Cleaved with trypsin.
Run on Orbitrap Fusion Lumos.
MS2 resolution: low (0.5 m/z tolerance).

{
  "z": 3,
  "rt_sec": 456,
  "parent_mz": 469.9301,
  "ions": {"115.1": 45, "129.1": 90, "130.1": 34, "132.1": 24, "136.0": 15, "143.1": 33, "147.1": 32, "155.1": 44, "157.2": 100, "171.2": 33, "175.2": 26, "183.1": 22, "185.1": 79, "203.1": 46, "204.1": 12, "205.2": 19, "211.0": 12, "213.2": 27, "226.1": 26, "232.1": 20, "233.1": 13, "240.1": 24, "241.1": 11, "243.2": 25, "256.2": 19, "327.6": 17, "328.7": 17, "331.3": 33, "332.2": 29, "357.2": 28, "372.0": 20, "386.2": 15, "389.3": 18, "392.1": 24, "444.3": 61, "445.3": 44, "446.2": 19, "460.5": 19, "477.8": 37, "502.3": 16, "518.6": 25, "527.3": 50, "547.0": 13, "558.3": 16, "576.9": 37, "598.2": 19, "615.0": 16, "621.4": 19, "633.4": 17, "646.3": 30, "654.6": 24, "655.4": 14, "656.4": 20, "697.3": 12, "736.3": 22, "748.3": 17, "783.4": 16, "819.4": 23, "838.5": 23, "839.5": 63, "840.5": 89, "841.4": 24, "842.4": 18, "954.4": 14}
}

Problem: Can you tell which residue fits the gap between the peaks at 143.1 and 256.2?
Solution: Here the gap is 113.1, a match for leucine or isoleucine (L/I) with its residue mass of 113.1.

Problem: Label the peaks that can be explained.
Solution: 115.1 [a(2)] | 129.1 [y(1)-18] | 143.1 [b(2)] | 147.1 [y(1)] | 243.2 [y(2)-17] | 256.2 [b(3)] | 357.2 [y(3)] | 477.8 [y(9)(2+)] | 527.3 [y(10)(2+)] | 576.9 [y(11)(2+)] | 633.4 [y(12)(2+)] | 646.3 [y(6)] | 783.4 [y(7)] | 819.4 [b(9)] | 840.5 [y(8)] | 841.4 [y(8) iso1] | 954.4 [y(9)]

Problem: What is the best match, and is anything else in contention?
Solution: AAIVVNGHGMTPLK
Posterior probability: 99%
Alternatives: none found